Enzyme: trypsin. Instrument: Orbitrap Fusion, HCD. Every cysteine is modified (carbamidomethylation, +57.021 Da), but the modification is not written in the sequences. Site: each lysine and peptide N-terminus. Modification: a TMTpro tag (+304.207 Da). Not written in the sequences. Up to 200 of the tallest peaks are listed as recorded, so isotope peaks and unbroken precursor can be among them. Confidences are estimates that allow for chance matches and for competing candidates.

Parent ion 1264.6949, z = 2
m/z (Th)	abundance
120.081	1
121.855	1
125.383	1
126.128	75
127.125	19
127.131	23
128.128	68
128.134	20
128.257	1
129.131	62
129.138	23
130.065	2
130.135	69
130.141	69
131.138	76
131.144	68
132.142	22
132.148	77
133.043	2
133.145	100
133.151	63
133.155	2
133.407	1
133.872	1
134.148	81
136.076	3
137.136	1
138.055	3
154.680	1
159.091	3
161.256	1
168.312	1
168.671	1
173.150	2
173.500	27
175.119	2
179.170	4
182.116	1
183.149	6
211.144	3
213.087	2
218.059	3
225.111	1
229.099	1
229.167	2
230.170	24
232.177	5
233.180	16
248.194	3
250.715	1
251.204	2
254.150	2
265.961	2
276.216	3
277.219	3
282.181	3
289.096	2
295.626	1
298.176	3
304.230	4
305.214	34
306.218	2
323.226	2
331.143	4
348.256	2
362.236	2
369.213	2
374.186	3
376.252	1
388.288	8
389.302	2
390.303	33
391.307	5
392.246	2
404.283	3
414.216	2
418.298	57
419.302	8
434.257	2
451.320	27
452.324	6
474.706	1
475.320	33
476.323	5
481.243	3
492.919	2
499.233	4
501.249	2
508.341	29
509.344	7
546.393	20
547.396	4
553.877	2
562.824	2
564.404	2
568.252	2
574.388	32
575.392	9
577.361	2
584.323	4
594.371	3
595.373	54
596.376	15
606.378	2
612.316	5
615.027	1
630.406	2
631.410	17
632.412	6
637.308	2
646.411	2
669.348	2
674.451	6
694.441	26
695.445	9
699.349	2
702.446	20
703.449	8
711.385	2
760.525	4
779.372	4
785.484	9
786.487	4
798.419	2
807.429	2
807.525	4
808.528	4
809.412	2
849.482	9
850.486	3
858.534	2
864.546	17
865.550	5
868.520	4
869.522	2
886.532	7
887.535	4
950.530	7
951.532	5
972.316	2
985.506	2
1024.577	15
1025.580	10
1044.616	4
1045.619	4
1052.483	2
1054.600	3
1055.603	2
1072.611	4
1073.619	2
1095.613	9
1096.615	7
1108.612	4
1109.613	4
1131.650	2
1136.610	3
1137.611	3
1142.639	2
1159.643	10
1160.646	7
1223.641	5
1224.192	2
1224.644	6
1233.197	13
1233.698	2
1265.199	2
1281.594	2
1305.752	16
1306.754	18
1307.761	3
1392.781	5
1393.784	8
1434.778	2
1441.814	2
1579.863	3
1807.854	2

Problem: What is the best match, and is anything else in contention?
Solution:
1. IGVGAM[Oxidation]TWSPLACGIVSGK, almost certain

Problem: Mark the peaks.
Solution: 126.128 tag reporter, 127.125 tag reporter, 127.131 tag reporter, 128.128 tag reporter, 128.134 tag reporter, 129.131 tag reporter, 129.138 tag reporter, 130.135 tag reporter, 130.141 tag reporter, 131.138 tag reporter, 131.144 tag reporter, 132.142 tag reporter, 132.148 tag reporter, 133.043 imm C(cam), 133.145 tag reporter, 133.151 tag reporter, 133.155 tag reporter, 134.148 tag reporter, 159.091 imm W, 183.149 internal-PL-CO, 211.144 internal-PL, 218.059 internal-CG, 282.181 internal-PLA, 289.096 internal-ACG, 298.176 internal-SPL, 305.214 cleaved tag, 306.218 cleaved tag isotope, 331.143 internal-CGI, 369.213 internal-SPLA, 390.303 a1+, 391.307 a1+ isotope, 418.298 b1+, 419.302 b1+ isotope, 451.320 y1+, 452.324 y1+ isotope, 475.320 b2+, 476.323 b2+ isotope, 499.233 internal-PLACG, 508.341 y2+, 509.344 y2+ isotope, 546.393 a3+, 547.396 a3+ isotope, 574.388 b3+, 575.392 b3+ isotope, 577.361 y3-H2O+, 595.373 y3+, 596.376 y3+ isotope, 612.316 internal-PLACGI, 631.410 b4+, 632.412 b4+ isotope, 674.451 a5+, 694.441 y4+, 695.445 y4+ isotope, 702.446 b5+, 703.449 b5+ isotope, 785.484 b6-CH4SO+, 786.487 b6-CH4SO+ isotope, 807.525 y5+, 808.528 y5+ isotope, 849.482 b6+, 850.486 b6+ isotope, 864.546 y6+, 865.550 y6+ isotope, 886.532 b7-CH4SO+, 887.535 b7-CH4SO+ isotope, 950.530 b7+, 951.532 b7+ isotope, 1024.577 y7+, 1025.580 y7+ isotope, 1072.611 b8-CH4SO+, 1073.619 b8-CH4SO+ isotope, 1095.613 y8+, 1096.615 y8+ isotope, 1108.612 a8+, 1109.613 a8+ isotope, 1136.610 b8+, 1137.611 b8+ isotope, 1159.643 b9-CH4SO+, 1160.646 b9-CH4SO+ isotope, 1223.641 b9+, 1224.644 b9+ isotope, 1305.752 y10+, 1306.754 y10+ isotope, 1307.761 y10+ 2nd isotope, 1392.781 y11+, 1393.784 y11+ isotope

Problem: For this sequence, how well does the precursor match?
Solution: From the calculated m/z, 1264.6967, an error of -1.4 ppm follows.

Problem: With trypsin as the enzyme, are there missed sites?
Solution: None were missed.